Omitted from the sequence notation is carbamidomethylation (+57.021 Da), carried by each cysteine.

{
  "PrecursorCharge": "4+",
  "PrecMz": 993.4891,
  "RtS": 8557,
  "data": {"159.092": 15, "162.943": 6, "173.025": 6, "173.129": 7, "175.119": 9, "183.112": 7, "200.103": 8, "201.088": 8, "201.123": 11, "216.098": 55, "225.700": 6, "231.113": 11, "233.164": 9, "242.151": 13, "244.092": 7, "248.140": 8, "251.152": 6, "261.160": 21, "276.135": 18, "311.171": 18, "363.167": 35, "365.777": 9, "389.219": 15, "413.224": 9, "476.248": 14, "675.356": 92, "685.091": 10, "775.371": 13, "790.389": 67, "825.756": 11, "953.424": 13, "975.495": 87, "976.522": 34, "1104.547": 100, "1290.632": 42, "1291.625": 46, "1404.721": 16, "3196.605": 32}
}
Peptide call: ISQFLQAAEDYGVNRGDIFQTVDLWEGKDMAAVQR
Est. probability: 60%
Peak labels: 159.092 W immonium, 173.129 a2, 175.119 y1, 183.112 b2-H2O, 200.103 int. QA, 201.088 int. AE, 201.123 b2, 216.098 int. SQ, 233.164 int. FL-CO, 242.151 int. LQ, 248.140 int. QF-CO, 261.160 int. FL, 276.135 int. QF, 311.171 b3-H2O, 363.167 int. SQF, 389.219 int. QFL, 476.248 b4, 675.356 y6, 790.389 y7, 975.495 y9, 1104.547 y10, 1290.632 y11, 1291.625 y11+i

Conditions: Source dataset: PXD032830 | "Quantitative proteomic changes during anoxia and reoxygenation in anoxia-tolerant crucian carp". Tissue lysis, acetone precipitation, reduction and alkylation, trypsin digestion, ZipTip C18 cleanup; nano-LC on a 50 cm PepMap C18 column with a Q Exactive, data-dependent top-10 HCD, label-free quantification. Sample conditions: organism: Carassius carassius. Enzyme used for proteolysis: trypsin. Instrument | Q Exactive.